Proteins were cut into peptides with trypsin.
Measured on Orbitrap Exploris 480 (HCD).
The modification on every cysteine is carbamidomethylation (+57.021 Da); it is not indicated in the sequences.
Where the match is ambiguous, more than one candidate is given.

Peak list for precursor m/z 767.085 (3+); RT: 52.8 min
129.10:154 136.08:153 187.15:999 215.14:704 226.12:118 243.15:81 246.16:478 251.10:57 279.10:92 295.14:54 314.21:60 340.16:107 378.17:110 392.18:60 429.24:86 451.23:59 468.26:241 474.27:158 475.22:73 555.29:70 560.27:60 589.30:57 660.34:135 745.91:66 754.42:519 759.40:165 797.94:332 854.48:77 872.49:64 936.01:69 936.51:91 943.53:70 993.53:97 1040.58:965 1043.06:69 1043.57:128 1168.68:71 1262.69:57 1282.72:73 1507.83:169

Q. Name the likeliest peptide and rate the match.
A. {"TLVDYLSPGANKPAIVADIDAR": "99%"}

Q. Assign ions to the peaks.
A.
m/z 187.15: a(2)
m/z 1040.58: y(10)
m/z 215.14: b(2)
m/z 754.42: y(15)^2+
m/z 246.16: y(2)
m/z 797.94: y(16)^2+
m/z 468.26: PGANK internal
m/z 1507.83: y(15)
m/z 759.40: y(7)
m/z 474.27: y(4)
m/z 136.08: imm(Y)
m/z 660.34: y(6)
m/z 1043.57: y(20)^2+ M+1
m/z 226.12: PGA internal
m/z 378.17: VDY internal
m/z 340.16: PGAN internal
m/z 993.53: y(19)^2+
m/z 279.10: DY internal
m/z 936.51: y(18)^2+ M+1
m/z 429.24: b(4)
m/z 243.15: NK internal
m/z 854.48: y(17)^2+
m/z 1282.72: y(12)
m/z 1168.68: y(11)
m/z 943.53: y(9)
m/z 1043.06: y(20)^2+
m/z 936.01: y(18)^2+
m/z 745.91: y(15)-NH3^2+
m/z 872.49: y(8)
m/z 314.21: b(3)
m/z 392.18: DYL internal
m/z 589.30: y(5)
m/z 251.10: DY-CO internal

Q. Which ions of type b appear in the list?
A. b2, b3 and b4.

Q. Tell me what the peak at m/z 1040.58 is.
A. m/z: 1040.58 | Ion: y(10) | Description: the last 10 residues (PAIVADIDAR), charge 1+

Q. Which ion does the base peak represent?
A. The m/z 187.15 peak is a(2), meaning the first 2 residues (TL), charge 1+, minus CO.